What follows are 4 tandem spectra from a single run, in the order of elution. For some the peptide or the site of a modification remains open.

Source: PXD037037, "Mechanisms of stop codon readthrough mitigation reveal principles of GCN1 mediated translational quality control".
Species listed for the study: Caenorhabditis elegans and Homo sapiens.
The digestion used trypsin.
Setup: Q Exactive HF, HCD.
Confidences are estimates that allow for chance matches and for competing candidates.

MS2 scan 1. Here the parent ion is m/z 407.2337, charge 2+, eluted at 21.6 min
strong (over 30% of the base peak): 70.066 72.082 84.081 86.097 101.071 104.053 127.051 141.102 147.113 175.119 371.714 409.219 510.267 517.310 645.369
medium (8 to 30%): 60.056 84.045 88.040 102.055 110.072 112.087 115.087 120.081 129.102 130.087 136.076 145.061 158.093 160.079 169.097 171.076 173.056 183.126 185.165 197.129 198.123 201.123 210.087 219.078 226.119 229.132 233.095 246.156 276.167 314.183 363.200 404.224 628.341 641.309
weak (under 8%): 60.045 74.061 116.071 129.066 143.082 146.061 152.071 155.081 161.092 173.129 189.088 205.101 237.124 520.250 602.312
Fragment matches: 70.07 [imm(P)], 74.06 [imm(T)], 84.05 [imm(Q-NH3)], 86.10 [imm(L/I)], 101.07 [imm(Q)], 112.09 [imm(R-NH3)], 141.10 [a2], 158.09 [y1-NH3], 169.10 [b2], 175.12 [y1], 276.17 [y2], 314.18 [y5-H2O++], 363.20 [y6-NH3++], 371.71 [y6++], 404.22 [y3], 517.31 [y4], 628.34 [y5-NH3], 645.37 [y5]
Best match: APQLQTR
Confidence: 95%

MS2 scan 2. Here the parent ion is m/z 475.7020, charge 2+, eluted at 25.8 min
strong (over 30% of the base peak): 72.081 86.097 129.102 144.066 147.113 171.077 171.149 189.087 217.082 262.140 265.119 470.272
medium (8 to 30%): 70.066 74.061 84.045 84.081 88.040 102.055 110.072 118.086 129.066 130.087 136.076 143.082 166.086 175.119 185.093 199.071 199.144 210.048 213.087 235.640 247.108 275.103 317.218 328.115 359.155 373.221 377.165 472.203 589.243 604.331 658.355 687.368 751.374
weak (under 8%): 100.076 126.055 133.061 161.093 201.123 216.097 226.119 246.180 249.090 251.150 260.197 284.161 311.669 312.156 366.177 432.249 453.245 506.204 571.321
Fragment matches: no assignments
Best match: none found

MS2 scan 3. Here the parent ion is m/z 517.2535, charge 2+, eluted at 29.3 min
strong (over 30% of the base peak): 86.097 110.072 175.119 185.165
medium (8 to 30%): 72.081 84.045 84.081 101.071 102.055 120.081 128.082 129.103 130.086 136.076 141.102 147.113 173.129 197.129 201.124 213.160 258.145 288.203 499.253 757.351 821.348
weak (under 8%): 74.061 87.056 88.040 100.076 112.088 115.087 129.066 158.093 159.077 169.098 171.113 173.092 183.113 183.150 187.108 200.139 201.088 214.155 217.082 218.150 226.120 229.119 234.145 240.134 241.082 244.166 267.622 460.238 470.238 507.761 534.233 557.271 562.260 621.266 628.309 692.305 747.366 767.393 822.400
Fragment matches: 72.08 [imm(V)], 84.05 [imm(E-H2O)], 86.10 [imm(L/I)], 88.04 [imm(D)], 102.06 [imm(E)], 112.09 [imm(R-NH3)], 158.09 [y1-NH3], 175.12 [y1], 185.17 [a2], 213.16 [b2], 267.62 [y4++], 470.24 [y4-CH4SO], 534.23 [y4], 557.27 [y5-CH4SO], 621.27 [y5], 628.31 [y6-CH4SO], 692.31 [y6], 757.35 [y7-CH4SO], 821.35 [y7]
Best match: LVEASPM(ox)DR
Confidence: 70%
Other possibilities: none of these [30%]

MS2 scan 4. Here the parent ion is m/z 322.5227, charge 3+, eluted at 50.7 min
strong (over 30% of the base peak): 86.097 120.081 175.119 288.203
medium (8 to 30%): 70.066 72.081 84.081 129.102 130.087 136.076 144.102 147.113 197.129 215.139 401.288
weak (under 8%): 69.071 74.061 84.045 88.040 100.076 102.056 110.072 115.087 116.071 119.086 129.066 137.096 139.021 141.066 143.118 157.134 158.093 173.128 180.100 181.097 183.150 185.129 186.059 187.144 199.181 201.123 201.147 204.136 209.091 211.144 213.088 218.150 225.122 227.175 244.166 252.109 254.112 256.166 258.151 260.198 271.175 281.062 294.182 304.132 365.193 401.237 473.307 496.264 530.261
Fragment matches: 84.05 [imm(E-H2O)], 86.10 [imm(L/I)], 102.06 [imm(E)], 110.07 [imm(H)], 158.09 [y1-NH3], 175.12 [y1], 201.15 [y3++], 252.11 [b2], 271.18 [y2-NH3], 288.20 [y2], 365.19 [b3], 401.29 [y3]
Best match: NHLEAIIR
Confidence: 30%
Other possibilities: none of these [70%]